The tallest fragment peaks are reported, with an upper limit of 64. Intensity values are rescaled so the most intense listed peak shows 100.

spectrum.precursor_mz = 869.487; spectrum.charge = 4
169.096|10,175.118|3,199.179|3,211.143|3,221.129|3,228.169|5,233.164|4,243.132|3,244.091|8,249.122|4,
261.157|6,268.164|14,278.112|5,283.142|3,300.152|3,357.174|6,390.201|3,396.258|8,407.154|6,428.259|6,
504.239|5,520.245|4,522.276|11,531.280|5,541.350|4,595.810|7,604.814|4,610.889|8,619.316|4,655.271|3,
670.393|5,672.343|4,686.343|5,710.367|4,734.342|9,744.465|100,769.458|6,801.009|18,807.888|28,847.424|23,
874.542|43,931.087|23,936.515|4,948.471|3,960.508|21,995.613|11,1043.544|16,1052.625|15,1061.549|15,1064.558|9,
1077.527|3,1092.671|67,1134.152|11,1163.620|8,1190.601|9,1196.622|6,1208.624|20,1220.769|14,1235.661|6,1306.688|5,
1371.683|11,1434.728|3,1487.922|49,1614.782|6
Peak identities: [(169.10, "PA internal"), (175.12, "y1"), (211.14, "IP internal"), (221.13, "TF-CO internal"), (228.17, "VK internal"), (233.16, "IF-CO internal"), (243.13, "EI internal"), (244.09, "NE internal"), (249.12, "TF internal"), (261.16, "IF internal"), (268.16, "b3"), (278.11, "YN internal"), (300.15, "ELG internal"), (357.17, "NEI internal"), (390.20, "EIF internal"), (396.26, "PAVK internal"), (407.15, "YNE internal"), (428.26, "y4"), (504.24, "NEIF internal"), (520.25, "b5"), (522.28, "b10-H2O++"), (531.28, "b10++"), (541.35, "y5"), (595.81, "b11-H2O++"), (604.81, "b11++"), (610.89, "y11++"), (619.32, "b6"), (670.39, "y6"), (686.34, "b12++"), (734.34, "b7"), (744.47, "y14++"), (769.46, "y7"), (801.01, "y15++"), (807.89, "b14++"), (847.42, "b8"), (874.54, "y16++"), (931.09, "y17++"), (960.51, "b9"), (995.61, "y9"), (1043.54, "b10-H2O"), (1052.63, "y19++"), (1061.55, "b10"), (1092.67, "y10"), (1134.15, "y20++"), (1190.60, "b11-H2O"), (1208.62, "b11"), (1220.77, "y11"), (1371.68, "b12"), (1487.92, "y14"), (1614.78, "b14")]
Possible sequences:
  IGPDHVDIITFYNEIFIPAVKPLLVELGPVR, secure, 99%
Mods: none; Chemical formula: C166H260N38O43; Theoretical neutral mass: 3473.9326 Da; Intensity explained: 91%; Bonds covered: 21 of 30; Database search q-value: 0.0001; Measured neutral mass: 3473.919 Da; Order not shown by the fragments: I1-P3, D4-H5, N13-E14, P18-V20, G28-V30

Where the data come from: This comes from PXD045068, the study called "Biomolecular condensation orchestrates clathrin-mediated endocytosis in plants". The biological source of the sample is Arabidopsis thaliana. The sample: strain: PSB-D; material: cell suspension culture. Proteins were proteolysed with trypsin. Measured on Q Exactive.